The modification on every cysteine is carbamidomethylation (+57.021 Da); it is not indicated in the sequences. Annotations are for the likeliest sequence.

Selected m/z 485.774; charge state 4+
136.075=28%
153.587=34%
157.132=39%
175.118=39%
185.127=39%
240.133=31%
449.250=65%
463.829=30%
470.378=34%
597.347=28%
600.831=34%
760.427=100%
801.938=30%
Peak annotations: a2 = 157.13, y1 = 175.12, b2 = 185.13, y8^2+ = 449.25, y11^2+ = 600.83, y7 = 760.43
Candidate peptides: {"LAITPMIGFVHGQLLSSR": 0.90}
Monoisotopic mass: 1939.0713 Da | Bonds covered: 5 of 17 | Organism: Nitrospira moscoviensis

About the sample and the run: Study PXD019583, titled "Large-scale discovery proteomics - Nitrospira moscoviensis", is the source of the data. The sample was sourced from Nitrospira moscoviensis. Sample conditions: run type: fraction series; strain: M-1; genome: NZ_CP011801.1; material: cells; medium: NOB mineral salts medium with nitrite; setting: membrane bioreactor, steady state; extract: soluble protein fraction, high pH reversed-phase fractionated; fraction: high pH fraction 8. Proteolysis was carried out with trypsin. Spectrometer: Q Exactive.